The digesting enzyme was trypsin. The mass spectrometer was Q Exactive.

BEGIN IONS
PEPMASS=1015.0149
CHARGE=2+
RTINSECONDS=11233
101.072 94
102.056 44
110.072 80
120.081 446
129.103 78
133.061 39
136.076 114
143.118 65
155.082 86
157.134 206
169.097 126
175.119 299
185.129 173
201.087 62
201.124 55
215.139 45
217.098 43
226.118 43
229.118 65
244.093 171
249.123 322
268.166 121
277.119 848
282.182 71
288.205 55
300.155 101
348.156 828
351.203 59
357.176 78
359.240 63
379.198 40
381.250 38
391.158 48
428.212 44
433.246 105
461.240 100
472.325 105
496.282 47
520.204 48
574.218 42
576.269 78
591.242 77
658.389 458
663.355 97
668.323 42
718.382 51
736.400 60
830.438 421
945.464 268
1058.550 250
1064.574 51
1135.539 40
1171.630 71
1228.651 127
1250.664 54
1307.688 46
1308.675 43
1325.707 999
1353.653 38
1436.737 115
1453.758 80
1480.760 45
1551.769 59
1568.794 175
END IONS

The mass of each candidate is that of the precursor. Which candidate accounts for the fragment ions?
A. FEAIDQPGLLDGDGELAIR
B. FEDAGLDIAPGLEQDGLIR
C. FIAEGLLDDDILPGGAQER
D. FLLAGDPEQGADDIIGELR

Result: A, FEAIDQPGLLDGDGELAIR. The matched b and y ions number 18 for A, 5 for B, 3 for C and 3 for D.

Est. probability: 99%
Peak assignments:
mz,ion
175.119,y1+
288.205,y2+
359.240,y3+
472.325,y4+
658.389,y6+
830.438,y8+
945.464,y9+
1058.550,y10+
1171.630,y11+
1228.651,y12+
1325.707,y13+
663.355,y13++
1453.758,y14+
1568.794,y15+
277.119,b2+
348.156,b3+
461.240,b4+
576.269,b5+
1307.688,y13-H2O+
1308.675,y13-NH3+
1436.737,y14-NH3+
718.382,y14-H2O++
1551.769,y15-NH3+
249.123,a2+
433.246,a4+
155.082,PG internal
157.134,AI-CO internal
185.129,AI internal
201.087,EA internal
201.124,ID-CO internal
226.118,QP internal
229.118,ID internal
244.093,DQ internal
268.166,PGL internal
300.155,AID internal
357.176,IDQ internal
381.250,PGLL internal
428.212,AIDQ internal
101.072,Q immonium
102.056,E immonium
120.081,F immonium